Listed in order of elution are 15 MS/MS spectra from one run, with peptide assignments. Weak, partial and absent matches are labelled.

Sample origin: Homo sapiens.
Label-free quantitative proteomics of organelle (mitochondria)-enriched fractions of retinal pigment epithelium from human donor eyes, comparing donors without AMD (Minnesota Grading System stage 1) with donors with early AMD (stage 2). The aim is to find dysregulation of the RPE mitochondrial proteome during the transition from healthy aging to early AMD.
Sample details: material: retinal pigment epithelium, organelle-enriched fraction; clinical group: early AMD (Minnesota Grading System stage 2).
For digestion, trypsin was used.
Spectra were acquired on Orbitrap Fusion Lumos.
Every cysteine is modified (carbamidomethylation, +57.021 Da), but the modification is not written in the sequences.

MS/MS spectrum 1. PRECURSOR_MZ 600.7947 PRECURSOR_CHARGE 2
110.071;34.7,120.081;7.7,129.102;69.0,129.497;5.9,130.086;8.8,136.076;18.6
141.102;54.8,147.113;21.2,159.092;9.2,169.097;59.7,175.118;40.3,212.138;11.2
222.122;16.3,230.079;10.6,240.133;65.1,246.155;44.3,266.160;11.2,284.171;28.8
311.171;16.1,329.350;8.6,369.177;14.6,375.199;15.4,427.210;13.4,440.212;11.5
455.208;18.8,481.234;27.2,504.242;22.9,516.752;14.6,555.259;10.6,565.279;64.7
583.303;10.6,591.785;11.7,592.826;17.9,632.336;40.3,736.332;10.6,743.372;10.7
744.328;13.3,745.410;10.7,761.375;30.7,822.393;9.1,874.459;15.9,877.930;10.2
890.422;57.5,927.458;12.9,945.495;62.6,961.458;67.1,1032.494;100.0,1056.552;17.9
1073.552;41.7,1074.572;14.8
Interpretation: APAAEEKEEAR, probability 99%
Theoretical neutral mass: 1199.5782 Da
Protein: Large neutral amino acids transporter small subunit 1 (SLC7A5, Q01650)
Protein's organism: Homo sapiens
Interpreted peaks: 141.102 -> a2 | 169.097 -> b2 | 175.118 -> y1 | 212.138 -> a3 | 222.122 -> b3-H2O | 240.133 -> b3 | 246.155 -> y2 | 311.171 -> b4 | 369.177 -> int. PAAE | 375.199 -> y3 | 440.212 -> b5 | 481.234 -> y8^2 | 504.242 -> y4 | 516.752 -> y9^2 | 565.279 -> y10^2 | 591.785 -> precursor-H2O^2 | 632.336 -> y5 | 743.372 -> y6-H2O | 761.375 -> y6 | 890.422 -> y7 | 961.458 -> y8 | 1032.494 -> y9

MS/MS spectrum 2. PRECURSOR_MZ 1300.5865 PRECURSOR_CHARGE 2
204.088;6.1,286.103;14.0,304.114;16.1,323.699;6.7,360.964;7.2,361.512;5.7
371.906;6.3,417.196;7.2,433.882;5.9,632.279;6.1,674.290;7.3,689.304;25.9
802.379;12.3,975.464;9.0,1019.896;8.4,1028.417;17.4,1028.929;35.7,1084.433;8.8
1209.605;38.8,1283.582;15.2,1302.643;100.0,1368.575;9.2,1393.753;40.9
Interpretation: ISDTGSAGLM[Oxidation]LVEFFAPWCGHCK at M+1, probability 35%
Interpreted peaks: 417.196 -> b4 | 632.279 -> b7 | 689.304 -> b8 | 802.379 -> b9 | 975.464 -> y16-H2O^2

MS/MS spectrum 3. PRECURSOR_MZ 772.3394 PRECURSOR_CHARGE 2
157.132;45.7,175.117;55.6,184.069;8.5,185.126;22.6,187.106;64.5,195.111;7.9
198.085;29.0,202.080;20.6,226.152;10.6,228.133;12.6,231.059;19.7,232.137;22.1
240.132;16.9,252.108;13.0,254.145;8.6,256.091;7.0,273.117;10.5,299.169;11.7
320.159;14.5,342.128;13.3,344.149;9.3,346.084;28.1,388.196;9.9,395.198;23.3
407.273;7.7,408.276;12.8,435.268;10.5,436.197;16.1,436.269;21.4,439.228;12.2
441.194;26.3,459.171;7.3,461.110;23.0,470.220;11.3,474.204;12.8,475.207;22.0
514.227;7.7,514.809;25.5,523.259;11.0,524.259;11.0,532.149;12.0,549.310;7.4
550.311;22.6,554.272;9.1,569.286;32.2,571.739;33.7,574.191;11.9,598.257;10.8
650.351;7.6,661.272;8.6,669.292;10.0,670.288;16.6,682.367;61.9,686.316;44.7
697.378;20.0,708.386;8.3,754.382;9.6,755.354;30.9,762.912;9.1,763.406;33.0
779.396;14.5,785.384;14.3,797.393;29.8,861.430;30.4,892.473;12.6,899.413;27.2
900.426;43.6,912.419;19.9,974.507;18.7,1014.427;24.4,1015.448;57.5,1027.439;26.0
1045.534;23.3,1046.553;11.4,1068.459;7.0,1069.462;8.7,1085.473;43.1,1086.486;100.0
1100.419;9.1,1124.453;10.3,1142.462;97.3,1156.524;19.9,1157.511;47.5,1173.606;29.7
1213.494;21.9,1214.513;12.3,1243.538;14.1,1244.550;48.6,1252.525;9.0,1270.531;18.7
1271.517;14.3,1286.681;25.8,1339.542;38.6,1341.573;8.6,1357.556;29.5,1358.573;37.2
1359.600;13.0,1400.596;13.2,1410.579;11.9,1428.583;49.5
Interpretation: KPEDVLDDDDAGSAP, probability 99%
Theoretical neutral mass: 1542.6686 Da
Protein: Basigin (BSG, P35613)
Protein's organism: Homo sapiens
Interpreted peaks: 187.106 -> y2 | 226.152 -> b2 | 342.128 -> int. PED | 346.084 -> int. DDD | 441.194 -> int. PEDV | 461.110 -> int. DDDD | 470.220 -> b4 | 514.227 -> b9^2 | 554.272 -> int. PEDVL | 569.286 -> b5 | 571.739 -> b10^2 | 598.257 -> b11-H2O^2 | 682.367 -> b6 | 797.393 -> b7 | 912.419 -> b8 | 1027.439 -> b9 | 1124.453 -> b10-H2O | 1142.462 -> b10 | 1213.494 -> b11 | 1252.525 -> b12-H2O | 1270.531 -> b12 | 1339.542 -> b13-H2O | 1357.556 -> b13 | 1400.596 -> a14 | 1410.579 -> b14-H2O | 1428.583 -> b14

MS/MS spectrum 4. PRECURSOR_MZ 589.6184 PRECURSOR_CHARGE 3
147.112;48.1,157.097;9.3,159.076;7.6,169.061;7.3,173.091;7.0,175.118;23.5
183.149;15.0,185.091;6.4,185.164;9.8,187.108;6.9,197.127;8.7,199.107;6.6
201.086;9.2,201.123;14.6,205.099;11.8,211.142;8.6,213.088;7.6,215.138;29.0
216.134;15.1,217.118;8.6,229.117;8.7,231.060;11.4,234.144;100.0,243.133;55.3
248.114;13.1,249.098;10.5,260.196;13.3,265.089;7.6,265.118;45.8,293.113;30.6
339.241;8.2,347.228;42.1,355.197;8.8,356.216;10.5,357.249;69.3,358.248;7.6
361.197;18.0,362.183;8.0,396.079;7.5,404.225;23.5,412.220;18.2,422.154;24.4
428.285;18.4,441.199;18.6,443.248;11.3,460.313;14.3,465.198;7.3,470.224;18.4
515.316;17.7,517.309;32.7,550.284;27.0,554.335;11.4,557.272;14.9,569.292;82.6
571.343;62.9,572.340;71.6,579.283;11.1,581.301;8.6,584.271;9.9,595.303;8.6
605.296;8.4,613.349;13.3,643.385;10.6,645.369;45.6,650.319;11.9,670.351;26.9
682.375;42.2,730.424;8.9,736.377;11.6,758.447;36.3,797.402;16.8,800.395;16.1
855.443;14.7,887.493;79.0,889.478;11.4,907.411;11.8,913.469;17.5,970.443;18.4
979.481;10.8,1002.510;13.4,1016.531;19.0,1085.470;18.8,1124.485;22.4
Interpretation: KPEDVLDDD[Dehydrated]DAGSAPLK, probability 30% / KPEDVLDDDD[Dehydrated]AGSAPLK, probability 30% / KPEDVLDD[Dehydrated]DDAGSAPLK, probability 30%
Same sequence; the site is what is uncertain.
Protein: Basigin (BSG, P35613)
Protein's organism: Homo sapiens
Interpreted peaks (top candidate): 147.112 -> y1 | 260.196 -> y2 | 339.241 -> y3-H2O | 355.197 -> b3 | 357.249 -> y3 | 428.285 -> y4 | 441.199 -> int. PEDV | 470.224 -> b4 | 515.316 -> y5 | 569.292 -> b5 | 572.340 -> y6 | 682.375 -> b6 | 797.402 -> b7 | 970.443 -> y10 | 1085.470 -> y11

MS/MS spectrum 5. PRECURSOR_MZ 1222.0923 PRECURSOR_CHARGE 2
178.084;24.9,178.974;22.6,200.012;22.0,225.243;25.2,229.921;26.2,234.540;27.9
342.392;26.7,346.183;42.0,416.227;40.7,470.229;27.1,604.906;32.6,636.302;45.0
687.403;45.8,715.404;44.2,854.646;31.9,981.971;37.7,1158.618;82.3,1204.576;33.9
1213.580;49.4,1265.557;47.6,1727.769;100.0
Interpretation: KVDVSSVPDHLKEQEDWTDSK at M+1, probability 60%
Interpreted peaks: 636.302 -> y5 | 687.403 -> a7 | 715.404 -> b7 | 1265.557 -> y10 | 1727.769 -> y14

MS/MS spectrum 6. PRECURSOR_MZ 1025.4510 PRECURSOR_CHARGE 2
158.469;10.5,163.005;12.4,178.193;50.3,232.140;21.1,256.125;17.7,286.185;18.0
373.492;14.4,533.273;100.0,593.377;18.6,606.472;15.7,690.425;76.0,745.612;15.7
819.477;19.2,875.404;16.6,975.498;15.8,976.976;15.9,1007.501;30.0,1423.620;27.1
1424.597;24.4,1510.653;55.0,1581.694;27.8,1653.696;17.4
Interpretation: GDQPAASGDSDDDEPPPLPR[Methyl], probability 40%
Interpreted peaks: 286.185 -> y2 | 593.377 -> y5 | 690.425 -> y6 | 819.477 -> y7 | 875.404 -> y17^2 | 1423.620 -> y13 | 1510.653 -> y14 | 1581.694 -> y15

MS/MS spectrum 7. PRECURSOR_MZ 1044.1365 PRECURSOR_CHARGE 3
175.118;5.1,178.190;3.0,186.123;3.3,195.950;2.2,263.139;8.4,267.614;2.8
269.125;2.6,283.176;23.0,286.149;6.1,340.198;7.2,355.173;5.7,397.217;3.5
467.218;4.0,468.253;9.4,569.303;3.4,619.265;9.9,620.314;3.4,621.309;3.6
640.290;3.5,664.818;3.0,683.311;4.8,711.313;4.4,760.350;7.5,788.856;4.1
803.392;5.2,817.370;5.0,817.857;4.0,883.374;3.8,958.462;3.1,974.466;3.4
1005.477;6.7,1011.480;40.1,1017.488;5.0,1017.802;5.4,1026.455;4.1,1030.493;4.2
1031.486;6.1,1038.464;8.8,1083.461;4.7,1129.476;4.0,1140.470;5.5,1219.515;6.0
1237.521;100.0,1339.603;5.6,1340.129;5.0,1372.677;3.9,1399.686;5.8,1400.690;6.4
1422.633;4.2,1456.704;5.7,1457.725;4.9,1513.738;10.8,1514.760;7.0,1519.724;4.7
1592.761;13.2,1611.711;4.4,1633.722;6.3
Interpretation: RES[Phospho]LTSFGNGPLSAGGPGKPGGGGGGSGSSSMSR, probability 90% / RESLTS[Phospho]FGNGPLSAGGPGKPGGGGGGSGSSSMSR, probability 5%
Same sequence; the site is what is uncertain.
Theoretical neutral mass: 3129.3935 Da
Protein: Inositol 1,4,5-trisphosphate-gated calcium channel ITPR1 (ITPR1, Q14643)
Protein's organism: Homo sapiens
Interpreted peaks (top candidate): 175.118 -> y1 | 186.123 -> int. GK | 269.125 -> b2-NH3 | 283.176 -> int. PGK | 286.149 -> b2 | 340.198 -> int. GPGK | 355.173 -> b3-H3PO4 | 468.253 -> b4-H3PO4 | 569.303 -> b5-H3PO4 | 619.265 -> y15^2 | 621.309 -> b12-H3PO4^2 | 683.311 -> y16^2 | 711.313 -> y7 | 760.350 -> y18^2 | 788.856 -> y19^2 | 803.392 -> b7-H3PO4 | 817.370 -> y20^2 | 883.374 -> b7-H2O | 974.466 -> b9-H3PO4 | 1011.480 -> precursor-H3PO4^3 | 1031.486 -> b10-H3PO4 | 1038.464 -> precursor-NH3^3 | 1083.461 -> y13 | 1129.476 -> b10 | 1140.470 -> y14 | 1219.515 -> y15-H2O | 1237.521 -> y15 | 1339.603 -> b12 | 1399.686 -> b14-H3PO4 | 1400.690 -> b14-H3PO4+i | 1422.633 -> y17 | 1456.704 -> b15-H3PO4 | 1513.738 -> b16-H3PO4 | 1611.711 -> b16 | 1633.722 -> y20

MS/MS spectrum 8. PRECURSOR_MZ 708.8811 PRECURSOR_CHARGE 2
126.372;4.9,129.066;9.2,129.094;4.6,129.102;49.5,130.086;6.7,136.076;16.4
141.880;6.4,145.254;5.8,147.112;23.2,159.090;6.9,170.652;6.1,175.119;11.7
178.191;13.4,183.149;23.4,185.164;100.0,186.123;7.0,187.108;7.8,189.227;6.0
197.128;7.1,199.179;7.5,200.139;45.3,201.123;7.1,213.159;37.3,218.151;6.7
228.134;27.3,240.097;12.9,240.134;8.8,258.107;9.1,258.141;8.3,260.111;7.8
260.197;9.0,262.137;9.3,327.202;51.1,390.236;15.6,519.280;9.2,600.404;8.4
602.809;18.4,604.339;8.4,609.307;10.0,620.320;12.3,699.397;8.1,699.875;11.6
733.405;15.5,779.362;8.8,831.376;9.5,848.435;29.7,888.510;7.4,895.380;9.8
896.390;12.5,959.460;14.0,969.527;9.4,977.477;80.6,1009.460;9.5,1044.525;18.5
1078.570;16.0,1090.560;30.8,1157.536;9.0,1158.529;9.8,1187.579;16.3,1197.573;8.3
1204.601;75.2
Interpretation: VINIEDLTEKDK, probability 99%
Theoretical neutral mass: 1415.7508 Da
Protein: Guanine nucleotide-binding protein G(T) subunit gamma-T1 (GNGT1, P63211)
Protein's organism: Homo sapiens
Interpreted peaks: 129.102 -> y1-H2O | 130.086 -> y1-NH3 | 147.112 -> y1 | 185.164 -> a2 | 200.139 -> int. IN-CO | 213.159 -> b2 | 228.134 -> int. IN | 262.137 -> y2 | 327.202 -> b3 | 390.236 -> y3 | 519.280 -> y4 | 602.809 -> y10^2 | 620.320 -> y5 | 699.875 -> precursor-H2O^2 | 733.405 -> y6 | 848.435 -> y7 | 959.460 -> y8-H2O | 977.477 -> y8 | 1090.560 -> y9 | 1187.579 -> y10-NH3 | 1204.601 -> y10

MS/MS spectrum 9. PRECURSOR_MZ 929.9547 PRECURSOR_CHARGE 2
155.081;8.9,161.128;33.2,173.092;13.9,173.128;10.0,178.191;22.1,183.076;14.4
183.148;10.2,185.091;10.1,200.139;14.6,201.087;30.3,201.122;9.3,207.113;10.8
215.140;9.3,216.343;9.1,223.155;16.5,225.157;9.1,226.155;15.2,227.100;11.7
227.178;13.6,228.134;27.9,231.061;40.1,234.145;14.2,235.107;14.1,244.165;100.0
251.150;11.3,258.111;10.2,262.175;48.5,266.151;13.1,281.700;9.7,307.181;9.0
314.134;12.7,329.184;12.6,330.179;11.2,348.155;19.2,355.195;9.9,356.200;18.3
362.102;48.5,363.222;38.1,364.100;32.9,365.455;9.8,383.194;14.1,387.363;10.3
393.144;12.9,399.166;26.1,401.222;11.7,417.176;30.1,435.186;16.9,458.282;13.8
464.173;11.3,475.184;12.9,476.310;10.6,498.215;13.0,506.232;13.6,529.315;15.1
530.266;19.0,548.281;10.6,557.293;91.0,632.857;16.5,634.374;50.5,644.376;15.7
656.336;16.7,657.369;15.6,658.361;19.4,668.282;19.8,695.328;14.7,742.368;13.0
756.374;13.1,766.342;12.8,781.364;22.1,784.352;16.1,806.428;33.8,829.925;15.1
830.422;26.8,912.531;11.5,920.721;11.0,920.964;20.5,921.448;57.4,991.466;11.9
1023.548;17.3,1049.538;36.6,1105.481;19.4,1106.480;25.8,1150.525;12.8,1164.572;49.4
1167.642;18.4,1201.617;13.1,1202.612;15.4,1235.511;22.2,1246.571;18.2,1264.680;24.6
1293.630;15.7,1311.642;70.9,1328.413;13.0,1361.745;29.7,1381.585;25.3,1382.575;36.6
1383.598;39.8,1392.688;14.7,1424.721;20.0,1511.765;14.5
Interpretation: unidentified

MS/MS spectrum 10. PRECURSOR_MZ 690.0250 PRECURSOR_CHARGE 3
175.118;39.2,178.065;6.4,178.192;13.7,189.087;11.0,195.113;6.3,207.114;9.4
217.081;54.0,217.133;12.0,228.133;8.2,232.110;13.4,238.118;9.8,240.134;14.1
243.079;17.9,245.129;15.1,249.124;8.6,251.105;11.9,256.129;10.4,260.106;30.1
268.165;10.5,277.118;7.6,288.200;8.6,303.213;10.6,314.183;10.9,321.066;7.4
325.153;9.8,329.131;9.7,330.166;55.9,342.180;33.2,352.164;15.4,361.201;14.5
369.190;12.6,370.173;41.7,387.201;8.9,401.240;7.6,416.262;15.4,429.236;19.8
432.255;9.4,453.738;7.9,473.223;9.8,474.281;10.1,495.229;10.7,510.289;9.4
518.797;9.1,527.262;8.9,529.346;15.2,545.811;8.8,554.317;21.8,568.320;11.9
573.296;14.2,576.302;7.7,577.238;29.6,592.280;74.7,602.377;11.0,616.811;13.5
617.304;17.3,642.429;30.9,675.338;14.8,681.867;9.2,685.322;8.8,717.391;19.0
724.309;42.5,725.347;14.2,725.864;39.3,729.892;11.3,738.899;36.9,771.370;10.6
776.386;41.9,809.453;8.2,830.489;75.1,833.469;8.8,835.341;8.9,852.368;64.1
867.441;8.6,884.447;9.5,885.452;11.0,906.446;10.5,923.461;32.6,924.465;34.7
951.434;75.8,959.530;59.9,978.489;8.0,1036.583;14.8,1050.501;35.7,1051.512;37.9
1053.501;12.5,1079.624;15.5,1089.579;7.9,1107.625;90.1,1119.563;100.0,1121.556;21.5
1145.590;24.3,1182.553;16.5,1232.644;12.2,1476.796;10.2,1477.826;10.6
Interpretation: RKPADLQNLAPGTNPPFMT, probability 90%
Theoretical neutral mass: 2067.0571 Da
Protein: Chloride intracellular channel protein 6 (CLIC6, Q96NY7)
Protein's organism: Homo sapiens
Interpreted peaks: 251.105 -> y2 | 453.738 -> b8-NH3^2 | 495.229 -> y4 | 510.289 -> b9-NH3^2 | 518.797 -> b9^2 | 545.811 -> b10-NH3^2 | 554.317 -> b10^2 | 568.320 -> b5 | 592.280 -> y5 | 729.892 -> b14-H2O^2 | 738.899 -> b14^2 | 809.453 -> b7 | 1036.583 -> b9 | 1079.624 -> a10 | 1107.625 -> b10 | 1476.796 -> b14

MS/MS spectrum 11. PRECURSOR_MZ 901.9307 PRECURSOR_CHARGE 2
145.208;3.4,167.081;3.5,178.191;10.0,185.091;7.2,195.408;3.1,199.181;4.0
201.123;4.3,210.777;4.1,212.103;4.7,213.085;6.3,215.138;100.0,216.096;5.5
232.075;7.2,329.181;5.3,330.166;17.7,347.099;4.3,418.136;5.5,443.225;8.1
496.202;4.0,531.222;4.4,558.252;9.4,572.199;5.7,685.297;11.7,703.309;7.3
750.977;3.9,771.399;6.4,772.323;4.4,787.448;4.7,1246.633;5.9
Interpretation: ACADATLSQITNNIDPV, probability 90%
Theoretical neutral mass: 1801.8516 Da
Protein: Guanine nucleotide-binding protein G(I)/G(S)/G(T) subunit beta-1 (GNB1, P62873)
Protein's organism: Homo sapiens
Interpreted peaks: 185.091 -> int. DP-CO | 201.123 -> int. LS | 213.085 -> int. DP | 215.138 -> y2 | 216.096 -> int. SQ | 232.075 -> b2 | 329.181 -> int. LSQ | 330.166 -> y3 | 347.099 -> int. CAD | 418.136 -> b4 | 443.225 -> int. ITNN | 685.297 -> b7-H2O | 703.309 -> b7 | 772.323 -> b8-H2O

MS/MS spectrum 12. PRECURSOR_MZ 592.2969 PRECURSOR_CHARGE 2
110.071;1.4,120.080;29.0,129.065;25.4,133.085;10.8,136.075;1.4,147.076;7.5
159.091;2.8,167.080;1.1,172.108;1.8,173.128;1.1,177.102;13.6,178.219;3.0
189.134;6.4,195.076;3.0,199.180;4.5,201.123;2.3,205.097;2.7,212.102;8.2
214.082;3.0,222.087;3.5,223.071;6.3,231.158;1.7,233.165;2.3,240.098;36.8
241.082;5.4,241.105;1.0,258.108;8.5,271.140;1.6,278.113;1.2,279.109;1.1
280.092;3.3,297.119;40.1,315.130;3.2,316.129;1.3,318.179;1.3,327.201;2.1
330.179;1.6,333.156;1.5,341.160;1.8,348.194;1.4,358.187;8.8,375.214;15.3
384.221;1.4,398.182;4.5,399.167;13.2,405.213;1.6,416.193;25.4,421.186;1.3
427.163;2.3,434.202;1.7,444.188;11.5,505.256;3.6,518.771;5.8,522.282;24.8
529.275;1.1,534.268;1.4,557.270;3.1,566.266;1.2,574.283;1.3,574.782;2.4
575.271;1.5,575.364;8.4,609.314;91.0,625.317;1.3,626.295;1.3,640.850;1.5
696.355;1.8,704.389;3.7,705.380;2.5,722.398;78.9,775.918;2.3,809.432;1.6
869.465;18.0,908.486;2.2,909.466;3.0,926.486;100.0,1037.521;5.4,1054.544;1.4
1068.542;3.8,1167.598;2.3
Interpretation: EQGFLSFWR[Methyl], probability 90%
Theoretical neutral mass: 1182.5822 Da
Protein: ADP/ATP translocase 1 (SLC25A4, P12235)
Protein's organism: Homo sapiens
Interpreted peaks: 120.080 -> imm(F) | 159.091 -> imm(W) | 172.108 -> y1-NH3 | 173.128 -> int. LS-CO | 177.102 -> int. GF-CO | 189.134 -> y1 | 201.123 -> int. LS | 205.097 -> int. GF | 240.098 -> b2-H2O | 241.082 -> b2-NH3 | 258.108 -> b2 | 297.119 -> b3-H2O | 315.130 -> b3 | 318.179 -> int. GFL | 330.179 -> int. FLS-H2O | 333.156 -> int. QGF | 348.194 -> int. FLS | 358.187 -> y2-NH3 | 375.214 -> y2 | 405.213 -> int. GFLS | 421.186 -> int. SFW | 444.188 -> b4-H2O | 505.256 -> y3-NH3 | 518.771 -> y8-H2O^2 | 522.282 -> y3 | 534.268 -> int. LSFW | 557.270 -> b5-H2O | 609.314 -> y4 | 704.389 -> y5-H2O | 722.398 -> y5 | 869.465 -> y6 | 909.466 -> y7-NH3 | 926.486 -> y7 | 1037.521 -> y8-NH3 | 1054.544 -> y8

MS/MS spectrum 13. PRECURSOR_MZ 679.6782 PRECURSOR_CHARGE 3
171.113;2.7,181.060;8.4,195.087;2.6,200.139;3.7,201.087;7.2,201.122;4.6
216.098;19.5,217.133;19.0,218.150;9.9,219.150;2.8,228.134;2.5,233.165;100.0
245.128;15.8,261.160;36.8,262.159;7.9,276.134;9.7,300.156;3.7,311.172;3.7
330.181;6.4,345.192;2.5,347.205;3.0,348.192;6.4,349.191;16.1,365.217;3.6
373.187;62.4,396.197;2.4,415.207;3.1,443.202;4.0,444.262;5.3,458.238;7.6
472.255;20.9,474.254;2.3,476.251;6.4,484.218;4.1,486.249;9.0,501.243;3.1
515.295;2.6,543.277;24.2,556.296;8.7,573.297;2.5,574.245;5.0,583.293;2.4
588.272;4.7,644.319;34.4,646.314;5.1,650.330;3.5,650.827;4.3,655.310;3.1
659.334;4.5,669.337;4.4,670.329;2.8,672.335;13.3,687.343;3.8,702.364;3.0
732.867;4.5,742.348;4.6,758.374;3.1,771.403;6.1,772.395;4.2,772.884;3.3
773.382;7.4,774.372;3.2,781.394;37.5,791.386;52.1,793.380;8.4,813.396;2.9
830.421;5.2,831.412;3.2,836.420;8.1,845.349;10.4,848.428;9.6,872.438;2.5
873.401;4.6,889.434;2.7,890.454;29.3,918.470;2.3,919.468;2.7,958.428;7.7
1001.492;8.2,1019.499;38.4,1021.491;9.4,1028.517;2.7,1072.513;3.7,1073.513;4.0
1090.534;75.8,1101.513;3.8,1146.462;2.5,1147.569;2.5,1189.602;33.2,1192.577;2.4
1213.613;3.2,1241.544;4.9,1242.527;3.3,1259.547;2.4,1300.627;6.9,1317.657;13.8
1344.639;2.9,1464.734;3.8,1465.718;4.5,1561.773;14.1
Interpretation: unassigned

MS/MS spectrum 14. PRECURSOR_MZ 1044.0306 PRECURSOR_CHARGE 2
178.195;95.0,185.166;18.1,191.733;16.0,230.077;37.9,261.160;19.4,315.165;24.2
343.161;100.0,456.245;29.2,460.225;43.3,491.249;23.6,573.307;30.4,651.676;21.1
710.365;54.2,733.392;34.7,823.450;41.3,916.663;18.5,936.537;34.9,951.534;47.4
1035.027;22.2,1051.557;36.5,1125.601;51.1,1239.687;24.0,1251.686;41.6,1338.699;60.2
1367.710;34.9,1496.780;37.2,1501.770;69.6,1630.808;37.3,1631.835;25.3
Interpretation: NDLLEYSSLDLLHLGNNR at M+1, probability 99%
Theoretical neutral mass: 2085.0491 Da
Protein: SLIT and NTRK-like protein 2 (SLITRK2, Q9H156)
Protein's organism: Homo sapiens
Interpreted peaks: 230.077 -> b2 | 315.165 -> a3 | 343.161 -> b3 | 456.245 -> b4 | 460.225 -> y4 | 573.307 -> y5 | 710.365 -> y6 | 823.450 -> y7 | 936.537 -> y8 | 1035.027 -> precursor-NH3^2 | 1051.557 -> y9 | 1251.686 -> y11 | 1338.699 -> y12 | 1501.770 -> y13 | 1630.808 -> y14

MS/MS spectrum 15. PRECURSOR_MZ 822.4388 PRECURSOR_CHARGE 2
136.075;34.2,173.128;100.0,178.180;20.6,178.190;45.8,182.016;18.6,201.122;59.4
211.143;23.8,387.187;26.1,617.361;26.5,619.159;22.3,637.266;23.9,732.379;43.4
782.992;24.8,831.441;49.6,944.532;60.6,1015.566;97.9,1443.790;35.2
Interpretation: SLADELALVDVLE[Methyl]DK, probability 50% / SLADELALVDVLED[Methyl]K, probability 30% / SLADELALVD[Methyl]VLEDK, probability 5%
Same sequence; the site is what is uncertain.
Protein: L-lactate dehydrogenase B chain (LDHB, P07195)
Protein's organism: Homo sapiens
Interpreted peaks (top candidate): 173.128 -> a2 | 201.122 -> b2 | 387.187 -> b4 | 617.361 -> y5 | 732.379 -> y6 | 831.441 -> y7 | 944.532 -> y8 | 1015.566 -> y9